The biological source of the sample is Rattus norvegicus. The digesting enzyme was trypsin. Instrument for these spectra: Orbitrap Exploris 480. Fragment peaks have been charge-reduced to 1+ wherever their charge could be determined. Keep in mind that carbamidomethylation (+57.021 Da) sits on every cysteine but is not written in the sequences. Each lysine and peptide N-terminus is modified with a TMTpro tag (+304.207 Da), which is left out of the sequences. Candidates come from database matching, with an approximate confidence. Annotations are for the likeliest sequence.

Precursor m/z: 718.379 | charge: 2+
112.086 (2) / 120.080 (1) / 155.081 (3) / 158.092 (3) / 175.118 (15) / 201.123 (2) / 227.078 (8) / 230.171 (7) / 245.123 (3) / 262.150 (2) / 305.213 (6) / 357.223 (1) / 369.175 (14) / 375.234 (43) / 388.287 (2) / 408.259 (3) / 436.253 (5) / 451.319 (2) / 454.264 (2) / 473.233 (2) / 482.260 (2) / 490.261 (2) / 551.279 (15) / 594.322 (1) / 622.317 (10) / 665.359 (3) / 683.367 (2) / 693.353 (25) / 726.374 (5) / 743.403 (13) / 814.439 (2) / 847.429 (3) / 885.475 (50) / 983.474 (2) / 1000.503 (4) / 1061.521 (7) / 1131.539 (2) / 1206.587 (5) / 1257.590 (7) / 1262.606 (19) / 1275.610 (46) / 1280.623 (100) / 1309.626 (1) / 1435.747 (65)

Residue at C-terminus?
It is arginine (R).

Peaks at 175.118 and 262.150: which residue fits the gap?
It works out to 87.032, which fits serine (S) (residue mass 87.032).

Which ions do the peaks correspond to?
112.086 is immonium R-NH3 | 155.081 is internal PG | 158.092 is y1-NH3+ | 175.118 is y1+ | 201.123 is internal LS | 245.123 is y2-NH3+ | 262.150 is y2+ | 305.213 is intact tag | 357.223 is y3-H2O+ | 369.175 is internal PGVD | 375.234 is y3+ | 408.259 is a1+ | 436.253 is b1+ | 473.233 is y4-NH3+ | 482.260 is internal PGVDL | 490.261 is y4+ | 551.279 is b2+ | 594.322 is a3+ | 622.317 is b3+ | 665.359 is a4+ | 693.353 is b4+ | 726.374 is y7-NH3+ | 743.403 is y7+ | 814.439 is y8+ | 847.429 is b6+ | 885.475 is y9+ | 983.474 is y10-NH3+ | 1000.503 is y10+ | 1061.521 is b8+ | 1435.747 is p+

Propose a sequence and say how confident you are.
{"MDAAPGVDLSR": "99%"}